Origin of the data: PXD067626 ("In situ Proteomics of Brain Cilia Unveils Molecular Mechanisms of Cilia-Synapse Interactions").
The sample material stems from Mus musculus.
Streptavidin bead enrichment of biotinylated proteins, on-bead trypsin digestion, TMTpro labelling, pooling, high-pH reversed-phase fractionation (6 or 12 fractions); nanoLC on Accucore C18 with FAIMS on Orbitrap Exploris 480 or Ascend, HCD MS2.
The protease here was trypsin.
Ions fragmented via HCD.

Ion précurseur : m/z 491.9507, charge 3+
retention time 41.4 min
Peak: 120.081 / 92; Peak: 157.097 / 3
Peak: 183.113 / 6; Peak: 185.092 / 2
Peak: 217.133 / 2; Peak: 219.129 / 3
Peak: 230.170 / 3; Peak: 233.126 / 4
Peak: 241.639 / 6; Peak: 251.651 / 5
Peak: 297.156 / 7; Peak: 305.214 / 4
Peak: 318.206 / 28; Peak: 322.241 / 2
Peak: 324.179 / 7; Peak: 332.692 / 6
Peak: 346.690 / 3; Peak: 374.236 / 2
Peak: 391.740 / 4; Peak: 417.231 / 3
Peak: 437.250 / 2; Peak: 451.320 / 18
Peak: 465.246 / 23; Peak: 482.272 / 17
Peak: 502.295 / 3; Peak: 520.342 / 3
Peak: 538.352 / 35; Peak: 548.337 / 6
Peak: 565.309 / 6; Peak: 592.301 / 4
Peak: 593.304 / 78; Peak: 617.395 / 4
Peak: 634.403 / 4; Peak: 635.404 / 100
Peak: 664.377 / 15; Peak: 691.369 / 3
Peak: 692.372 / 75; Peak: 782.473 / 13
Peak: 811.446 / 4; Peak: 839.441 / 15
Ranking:
#1 (+304.21)-C(+57.02)QVFPSK(+304.21) (0.99)
Molecular formula: C54[13C]14H110N12[15N]4O17S
Theoretical neutral mass: 1472.8307 Da
Matched intensity: 84%
Bonds covered: 6 of 6
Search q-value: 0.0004
Order taken from the database: none
Assignments:
- 451.32: y1
- 538.35: y2
- 635.40: y3
- 318.21: y3++
- 782.47: y4
- 391.74: y4++
- 465.25: b1
- 593.30: b2
- 692.37: b3
- 839.44: b4
- 520.34: y2-H2O
- 617.40: y3-H2O
- 437.25: a1
- 565.31: a2
- 664.38: a3
- 811.45: a4
- 157.10: internal-PS-CO
- 185.09: internal-PS
- 120.08: Imm-F
- 305.21: whole tag